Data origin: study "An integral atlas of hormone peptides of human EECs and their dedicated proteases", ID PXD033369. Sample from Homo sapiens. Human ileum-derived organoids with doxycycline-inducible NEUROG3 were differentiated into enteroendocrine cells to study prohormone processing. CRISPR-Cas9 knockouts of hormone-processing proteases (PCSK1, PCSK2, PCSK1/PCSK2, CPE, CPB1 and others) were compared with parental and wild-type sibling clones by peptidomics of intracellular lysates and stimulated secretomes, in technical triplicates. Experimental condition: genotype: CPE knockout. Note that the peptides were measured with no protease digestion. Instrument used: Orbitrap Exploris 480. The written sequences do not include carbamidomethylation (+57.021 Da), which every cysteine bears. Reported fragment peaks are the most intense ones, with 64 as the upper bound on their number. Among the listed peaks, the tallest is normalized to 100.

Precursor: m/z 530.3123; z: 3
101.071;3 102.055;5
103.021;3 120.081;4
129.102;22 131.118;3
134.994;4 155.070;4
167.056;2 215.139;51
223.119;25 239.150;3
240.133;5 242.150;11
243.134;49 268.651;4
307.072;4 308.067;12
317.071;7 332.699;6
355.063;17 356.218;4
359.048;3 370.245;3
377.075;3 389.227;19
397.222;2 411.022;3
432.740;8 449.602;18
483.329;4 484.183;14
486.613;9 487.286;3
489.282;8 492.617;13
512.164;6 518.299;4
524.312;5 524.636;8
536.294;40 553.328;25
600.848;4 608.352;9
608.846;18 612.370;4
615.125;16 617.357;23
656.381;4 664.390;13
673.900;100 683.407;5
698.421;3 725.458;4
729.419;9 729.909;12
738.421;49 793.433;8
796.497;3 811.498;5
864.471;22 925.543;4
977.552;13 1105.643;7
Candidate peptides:
* LELQKIAEKFSQR-(amid): almost certain
Mods: amidation on the C-terminus | Chemical formula: C71H121N21O20 | Precursor error: +3.4 ppm | Bond coverage: 10 of 12 | Protein: Secretogranin-1 (CHGB, P05060) | Position in protein: 664-676 | Organism: Homo sapiens | Precursor neutral mass: 1587.915 Da
Interpreted peaks: 101.071 imm(Q); 102.055 imm(E); 120.081 imm(F); 215.139 a2; 242.150 internal-LQ; 243.134 b2; 268.651 y4++; 332.699 y5++; 356.218 b3; 370.245 internal-LQK; 389.227 y3; 397.222 y6++; 432.740 y7++; 449.602 y11+++; 483.329 internal-LQKI; 489.282 y8++; 492.617 y12+++; 524.312 prec-H2O+++; 524.636 prec-NH3+++; 536.294 y4; 553.328 y9++; 600.848 b10++; 608.352 y10-H2O++; 608.846 y10-NH3++; 612.370 b5; 617.357 y10++; 664.390 y5; 673.900 y11++; 725.458 b6; 729.419 y12-H2O++; 729.909 y12-NH3++; 738.421 y12++; 793.433 y6; 796.497 b7; 864.471 y7; 925.543 b8; 977.552 y8; 1105.643 y9